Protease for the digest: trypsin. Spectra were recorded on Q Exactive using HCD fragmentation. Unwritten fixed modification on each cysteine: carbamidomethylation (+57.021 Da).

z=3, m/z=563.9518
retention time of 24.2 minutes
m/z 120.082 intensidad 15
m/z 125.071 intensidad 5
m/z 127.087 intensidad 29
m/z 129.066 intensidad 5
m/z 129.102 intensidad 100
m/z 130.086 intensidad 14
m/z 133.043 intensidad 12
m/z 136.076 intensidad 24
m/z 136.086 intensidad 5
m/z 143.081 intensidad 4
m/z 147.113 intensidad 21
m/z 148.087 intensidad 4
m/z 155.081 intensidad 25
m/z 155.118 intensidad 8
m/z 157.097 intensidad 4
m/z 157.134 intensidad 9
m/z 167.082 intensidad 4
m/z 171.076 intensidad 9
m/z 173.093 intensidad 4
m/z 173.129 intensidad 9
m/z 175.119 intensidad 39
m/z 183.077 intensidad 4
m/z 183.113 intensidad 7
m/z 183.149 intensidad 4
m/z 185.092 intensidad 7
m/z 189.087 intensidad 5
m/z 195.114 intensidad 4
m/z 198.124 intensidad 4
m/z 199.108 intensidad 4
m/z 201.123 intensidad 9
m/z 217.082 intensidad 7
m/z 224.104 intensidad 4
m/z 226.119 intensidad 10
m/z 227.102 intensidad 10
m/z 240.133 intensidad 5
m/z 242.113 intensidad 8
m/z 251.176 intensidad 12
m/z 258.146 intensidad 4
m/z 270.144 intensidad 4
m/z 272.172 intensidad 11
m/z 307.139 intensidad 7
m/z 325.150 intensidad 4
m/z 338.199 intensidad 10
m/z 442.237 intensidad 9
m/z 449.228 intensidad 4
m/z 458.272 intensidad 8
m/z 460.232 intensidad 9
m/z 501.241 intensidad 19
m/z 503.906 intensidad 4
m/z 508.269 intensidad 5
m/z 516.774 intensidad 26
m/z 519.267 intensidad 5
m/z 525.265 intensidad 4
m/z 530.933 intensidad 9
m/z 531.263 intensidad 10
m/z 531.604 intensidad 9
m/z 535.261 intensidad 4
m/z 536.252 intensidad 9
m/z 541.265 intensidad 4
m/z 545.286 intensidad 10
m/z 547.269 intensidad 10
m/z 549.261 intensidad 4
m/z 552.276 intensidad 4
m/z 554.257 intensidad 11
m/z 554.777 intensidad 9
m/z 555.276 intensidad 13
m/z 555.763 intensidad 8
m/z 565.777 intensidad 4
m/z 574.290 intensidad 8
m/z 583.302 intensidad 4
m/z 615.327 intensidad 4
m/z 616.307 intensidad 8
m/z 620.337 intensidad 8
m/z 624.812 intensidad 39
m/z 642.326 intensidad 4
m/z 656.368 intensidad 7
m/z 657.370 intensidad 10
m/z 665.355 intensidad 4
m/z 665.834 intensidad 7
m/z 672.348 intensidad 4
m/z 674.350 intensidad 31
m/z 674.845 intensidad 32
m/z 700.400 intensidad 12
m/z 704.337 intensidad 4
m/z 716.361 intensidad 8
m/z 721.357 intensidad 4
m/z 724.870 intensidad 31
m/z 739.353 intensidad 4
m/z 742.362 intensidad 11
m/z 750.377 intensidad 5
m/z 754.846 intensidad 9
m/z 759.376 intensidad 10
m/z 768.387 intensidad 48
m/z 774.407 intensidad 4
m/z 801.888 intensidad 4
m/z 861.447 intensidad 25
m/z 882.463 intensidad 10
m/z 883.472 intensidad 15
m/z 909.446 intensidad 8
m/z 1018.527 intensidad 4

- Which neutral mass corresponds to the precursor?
  1688.834 Da, obtained as 3 × (m/z − 1.00728).

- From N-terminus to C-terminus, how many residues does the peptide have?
  15 residues long.

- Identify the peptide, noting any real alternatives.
  GPSTVTDLEDTKRDR
Estimated confidence: 99%
Competing matches: none

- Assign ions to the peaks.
  175.119 is y1; 338.199 is y5²⁺; 460.232 is y7²⁺; 516.774 is y8²⁺; 574.290 is y9²⁺; 624.812 is y10²⁺; 674.350 is y11²⁺; 724.870 is y12²⁺; 768.387 is y13²⁺; 155.081 is b2; 242.113 is b3; 565.777 is y9-NH3²⁺; 665.834 is y11-NH3²⁺; 716.361 is y12-NH3²⁺; 759.376 is y13-H2O²⁺; 224.104 is b3-H2O; 325.150 is b4-H2O; 525.265 is b6-H2O; 127.087 is a2

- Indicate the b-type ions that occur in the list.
  b2 and b3.

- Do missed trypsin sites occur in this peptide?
  Missed sites: 2, after K12 and R13.